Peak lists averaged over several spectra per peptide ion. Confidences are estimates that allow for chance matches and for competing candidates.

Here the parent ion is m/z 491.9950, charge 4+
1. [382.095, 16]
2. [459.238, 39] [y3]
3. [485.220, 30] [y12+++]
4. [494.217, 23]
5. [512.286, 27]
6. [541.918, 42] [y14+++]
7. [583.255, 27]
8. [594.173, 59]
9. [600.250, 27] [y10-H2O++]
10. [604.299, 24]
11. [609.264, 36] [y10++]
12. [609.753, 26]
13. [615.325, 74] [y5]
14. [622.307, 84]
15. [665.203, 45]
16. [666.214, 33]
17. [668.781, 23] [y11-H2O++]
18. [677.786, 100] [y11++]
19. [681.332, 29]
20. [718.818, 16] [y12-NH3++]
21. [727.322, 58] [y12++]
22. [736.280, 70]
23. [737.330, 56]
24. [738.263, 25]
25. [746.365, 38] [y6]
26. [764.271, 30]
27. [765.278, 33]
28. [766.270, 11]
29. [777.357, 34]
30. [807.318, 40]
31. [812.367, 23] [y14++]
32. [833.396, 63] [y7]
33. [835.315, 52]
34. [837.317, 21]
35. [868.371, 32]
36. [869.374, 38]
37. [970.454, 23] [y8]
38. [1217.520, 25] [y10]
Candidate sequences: {"EIVAVVHSC(cam)HSMGVFHR": "99%"}
Modified residues: carbamidomethylation on C9 | Calculated mass: 1963.9509 Da | Share of listed intensity explained: 42% | Bond coverage: 9 of 16

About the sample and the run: The sample comes from Zea mays. Peptides were fragmented with CID.